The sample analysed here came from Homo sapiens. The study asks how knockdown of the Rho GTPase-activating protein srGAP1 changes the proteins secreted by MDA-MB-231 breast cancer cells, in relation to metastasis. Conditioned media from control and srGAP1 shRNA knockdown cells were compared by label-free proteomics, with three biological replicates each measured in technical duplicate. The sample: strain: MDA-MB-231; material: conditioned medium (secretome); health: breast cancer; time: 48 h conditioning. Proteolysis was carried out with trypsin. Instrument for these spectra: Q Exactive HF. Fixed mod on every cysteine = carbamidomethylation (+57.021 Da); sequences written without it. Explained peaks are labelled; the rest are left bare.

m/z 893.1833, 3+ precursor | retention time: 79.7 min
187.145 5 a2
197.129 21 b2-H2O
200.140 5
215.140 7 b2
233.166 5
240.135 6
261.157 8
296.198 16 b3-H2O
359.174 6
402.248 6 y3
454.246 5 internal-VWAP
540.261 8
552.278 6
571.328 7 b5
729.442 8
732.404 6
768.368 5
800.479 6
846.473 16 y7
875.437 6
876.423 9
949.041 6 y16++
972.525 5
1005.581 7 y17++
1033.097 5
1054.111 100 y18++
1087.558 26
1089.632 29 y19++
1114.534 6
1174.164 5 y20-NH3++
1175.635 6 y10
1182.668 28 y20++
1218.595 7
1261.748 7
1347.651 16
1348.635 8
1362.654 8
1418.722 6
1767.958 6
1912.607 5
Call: LTVWAPLLPLRIELTDTTLEQVR 0.90
Mods: none
Molecular formula: C123H205N31O35
Precursor error: +2.5 ppm
Intensity explained: 58%
Backbone bonds with an ion: 9 of 22
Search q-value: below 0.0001
Species: Homo sapiens
Measured neutral mass: 2676.528 Da
Probably mixed in: RLFAQLAGDDMEVSATELMNILNK, charge 3, m/z 893.79; its peaks: 261.157 [y2], 729.442 [b6], 800.479 [b7], 972.525 [b9], 1087.558 [b10], 1218.595 [b11]